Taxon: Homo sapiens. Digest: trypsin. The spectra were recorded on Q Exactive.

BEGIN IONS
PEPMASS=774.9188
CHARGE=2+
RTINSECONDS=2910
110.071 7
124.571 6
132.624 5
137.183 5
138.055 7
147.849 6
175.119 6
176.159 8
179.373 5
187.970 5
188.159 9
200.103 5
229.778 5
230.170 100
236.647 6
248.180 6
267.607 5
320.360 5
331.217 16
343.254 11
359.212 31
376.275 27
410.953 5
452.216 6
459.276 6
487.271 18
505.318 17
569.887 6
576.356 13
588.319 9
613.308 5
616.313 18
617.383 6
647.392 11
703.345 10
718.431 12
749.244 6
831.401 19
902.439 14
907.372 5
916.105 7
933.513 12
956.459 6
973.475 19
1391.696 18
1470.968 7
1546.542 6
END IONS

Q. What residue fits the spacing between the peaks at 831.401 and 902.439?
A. The observed gap, 71.038, agrees with the residue mass of alanine (A), 71.037.

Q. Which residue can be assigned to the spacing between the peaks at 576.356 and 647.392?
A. The spacing comes out at 71.036. That corresponds to alanine (A), residue mass 71.037.

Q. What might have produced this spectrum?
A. {"[TMT6plex]-EQESQAAAEK[TMT6plex]": "99%"}

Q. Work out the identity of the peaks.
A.
- 376.275: y1
- 505.318: y2
- 576.356: y3
- 647.392: y4
- 718.431: y5
- 933.513: y7
- 359.212: b1
- 487.271: b2
- 616.313: b3
- 703.345: b4
- 831.401: b5
- 902.439: b6
- 973.475: b7
- 956.459: b7-NH3
- 331.217: a1
- 459.276: a2
- 588.319: a3
- 200.103: QA internal
- 230.170: intact tag

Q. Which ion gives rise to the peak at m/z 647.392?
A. At m/z 647.392: y4, corresponding to the last 4 residues (AAEK), charge 1+.